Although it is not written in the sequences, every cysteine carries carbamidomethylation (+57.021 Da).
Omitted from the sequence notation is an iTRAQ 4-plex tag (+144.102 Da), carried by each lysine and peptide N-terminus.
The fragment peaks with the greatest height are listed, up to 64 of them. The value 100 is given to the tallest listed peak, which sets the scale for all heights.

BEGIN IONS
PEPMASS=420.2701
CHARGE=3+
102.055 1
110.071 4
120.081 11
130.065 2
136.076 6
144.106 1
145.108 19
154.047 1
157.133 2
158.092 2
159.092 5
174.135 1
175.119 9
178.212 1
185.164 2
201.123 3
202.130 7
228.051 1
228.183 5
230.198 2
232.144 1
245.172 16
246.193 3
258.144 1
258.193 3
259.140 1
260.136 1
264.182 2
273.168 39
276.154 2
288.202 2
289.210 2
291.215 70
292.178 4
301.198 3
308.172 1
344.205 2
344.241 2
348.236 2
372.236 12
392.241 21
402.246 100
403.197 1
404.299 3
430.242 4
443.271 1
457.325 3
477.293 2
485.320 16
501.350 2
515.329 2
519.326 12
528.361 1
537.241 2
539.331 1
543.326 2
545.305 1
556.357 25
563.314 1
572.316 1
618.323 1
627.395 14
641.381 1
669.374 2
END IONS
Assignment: QVLAAIVEK - high, 99%
Modifications: only the fixed ones
Precursor error: -1.2 ppm
Share of listed intensity explained: 70%
Bond coverage: 7 of 8
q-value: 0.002
Protein match: Phosphoacetylglucosamine mutase (Pgm3, Q9CYR6)
Stretches of unproven order: V7-E8
Ion assignments: 402.246: y2-H2O | 291.215: y1 | 273.168: b1 | 556.357: b4 | 145.108: cleaved tag | 245.172: a1 | 485.320: b3 | 627.395: b5 | 519.326: y3 | 372.236: b2 | 457.325: a3 | 344.241: a2 | 102.055: imm. E | 528.361: a4 | 539.331: b4-NH3

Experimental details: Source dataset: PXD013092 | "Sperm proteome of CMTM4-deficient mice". Source organism: Mus musculus. Recorded for this sample: material: sperm; itraq mix: Cmtm4 knockout and wild type. The digesting enzyme was trypsin. For these measurements the instrument was Q Exactive.